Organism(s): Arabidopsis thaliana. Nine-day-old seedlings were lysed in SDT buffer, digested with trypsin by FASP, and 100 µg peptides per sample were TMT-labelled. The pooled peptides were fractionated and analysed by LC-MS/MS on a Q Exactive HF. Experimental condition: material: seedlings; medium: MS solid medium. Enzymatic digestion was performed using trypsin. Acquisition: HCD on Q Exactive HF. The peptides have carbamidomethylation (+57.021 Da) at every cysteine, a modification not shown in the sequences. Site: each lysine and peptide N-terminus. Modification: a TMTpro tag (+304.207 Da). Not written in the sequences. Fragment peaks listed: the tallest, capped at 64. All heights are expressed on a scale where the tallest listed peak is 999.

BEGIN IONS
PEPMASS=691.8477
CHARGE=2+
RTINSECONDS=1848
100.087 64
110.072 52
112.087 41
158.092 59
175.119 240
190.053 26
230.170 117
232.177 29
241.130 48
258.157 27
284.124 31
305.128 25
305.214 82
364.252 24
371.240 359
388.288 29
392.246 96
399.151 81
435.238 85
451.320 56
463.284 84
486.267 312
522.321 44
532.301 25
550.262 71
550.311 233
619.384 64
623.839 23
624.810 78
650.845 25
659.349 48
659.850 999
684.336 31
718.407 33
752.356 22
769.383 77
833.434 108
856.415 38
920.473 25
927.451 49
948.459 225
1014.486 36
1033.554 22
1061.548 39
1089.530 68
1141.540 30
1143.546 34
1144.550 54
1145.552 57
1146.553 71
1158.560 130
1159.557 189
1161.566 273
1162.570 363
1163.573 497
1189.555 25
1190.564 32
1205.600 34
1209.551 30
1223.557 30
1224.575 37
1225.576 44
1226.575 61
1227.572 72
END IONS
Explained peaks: 659.850 (precursor-CH4SO++), 371.240 (y3-CH4SO), 486.267 (y4-CH4SO), 175.119 (y1), 550.311 (b3), 948.459 (b7), 833.434 (b6), 392.246 (b1), 435.238 (y3), 463.284 (b2), 305.214 (whole tag), 399.151 (PADD internal), 769.383 (y7-CH4SO), 550.262 (y4), 158.092 (y1-NH3), 927.451 (y9-CH4SO), 522.321 (a3), 112.087 (immonium R-NH3), 1061.548 (b8), 856.415 (y8-CH4SO), 718.407 (b5), 1190.564 (b9-H2O), 284.124 (PAD internal), 258.157 (y2-CH4SO), 532.301 (b3-H2O), 305.128 (y2-NH3), 364.252 (a1), 1033.554 (a8)
Interpretation: SASPADDLM(+15.99)R (confidence 99%)
Modified residues: oxidation on M9 | Molecular formula: C50[13C]7H96N14[15N]2O21S | Calculated monoisotopic mass: 1381.6832 Da | Mass error: -1.7 ppm